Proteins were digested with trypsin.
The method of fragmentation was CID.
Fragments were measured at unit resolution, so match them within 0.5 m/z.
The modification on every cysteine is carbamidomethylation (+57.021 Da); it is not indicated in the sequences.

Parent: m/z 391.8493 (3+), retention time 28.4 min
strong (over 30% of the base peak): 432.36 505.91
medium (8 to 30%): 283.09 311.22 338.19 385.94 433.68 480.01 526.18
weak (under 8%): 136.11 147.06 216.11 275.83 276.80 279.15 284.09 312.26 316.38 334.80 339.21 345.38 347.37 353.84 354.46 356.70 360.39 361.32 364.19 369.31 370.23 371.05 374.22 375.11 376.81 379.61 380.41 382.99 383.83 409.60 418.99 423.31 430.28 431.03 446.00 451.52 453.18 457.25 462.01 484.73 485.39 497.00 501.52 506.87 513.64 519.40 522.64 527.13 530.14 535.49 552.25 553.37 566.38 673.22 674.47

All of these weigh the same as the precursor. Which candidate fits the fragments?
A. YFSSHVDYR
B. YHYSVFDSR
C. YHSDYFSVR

The answer is YFSSHVDYR, option A.

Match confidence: 99%
Fragment annotation: 283.09 -> a2+, 311.22 -> b2+, 338.19 -> y2+, 345.38 -> y5++, 370.23 -> a3+, 385.94 -> parent-H2O+++, 432.36 -> y7++, 453.18 -> y3+, 505.91 -> y8++, 552.25 -> y4+, 553.37 -> y4+ M+1